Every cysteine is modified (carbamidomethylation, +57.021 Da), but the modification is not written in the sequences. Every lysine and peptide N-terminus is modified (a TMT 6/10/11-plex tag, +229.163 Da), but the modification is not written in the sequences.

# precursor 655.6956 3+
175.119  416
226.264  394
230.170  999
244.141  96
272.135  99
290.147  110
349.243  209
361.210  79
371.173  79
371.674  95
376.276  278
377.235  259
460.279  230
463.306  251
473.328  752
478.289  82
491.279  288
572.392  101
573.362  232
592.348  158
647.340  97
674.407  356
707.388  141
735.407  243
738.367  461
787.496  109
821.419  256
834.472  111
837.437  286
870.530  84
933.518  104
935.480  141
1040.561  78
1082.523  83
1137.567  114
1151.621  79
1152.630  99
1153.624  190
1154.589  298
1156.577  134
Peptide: MVLTLTQQNDESK
Estimated probability: 99%
Competing matches: none
Calculated mass: 1964.0654 Da
Error: -0.2 ppm
Intensity explained: 35%
Bond coverage: 9 of 12
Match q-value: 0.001
Source protein: Pericentriolar material 1 protein (PCM1, Q15154)
Position in protein: 1627-1639
Species: Homo sapiens
Observed mass: 1964.065 Da
Annotation:
175.119  416 [?]
226.264  394 [?]
230.170  999 [intact tag]
244.141  96 [?]
272.135  99 [?]
290.147  110 [?]
349.243  209 [?]
361.210  79 [b1]
371.173  79 [?]
371.674  95 [?]
376.276  278 [y1]
377.235  259 [?]
460.279  230 [b2]
463.306  251 [y2]
473.328  752 [?]
478.289  82 [?]
491.279  288 [?]
572.392  101 [?]
573.362  232 [b3]
592.348  158 [y3]
647.340  97 [?]
674.407  356 [b4]
707.388  141 [?]
735.407  243 [?]
738.367  461 [?]
787.496  109 [b5]
821.419  256 [y5]
834.472  111 [?]
837.437  286 [?]
870.530  84 [b6-18]
933.518  104 [?]
935.480  141 [?]
1040.561  78 [?]
1082.523  83 [?]
1137.567  114 [?]
1151.621  79 [?]
1152.630  99 [?]
1153.624  190 [?]
1154.589  298 [?]
1156.577  134 [?]

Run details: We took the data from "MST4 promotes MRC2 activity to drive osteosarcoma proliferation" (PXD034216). Source species: Homo sapiens. Recorded for this sample: strain: SaOS-2; material: osteosarcoma cells; tmt mix: MST4 overexpression and empty vector control, three replicates each. Proteins were proteolysed with trypsin. Recorded with HCD fragmentation (instrument: Orbitrap Fusion).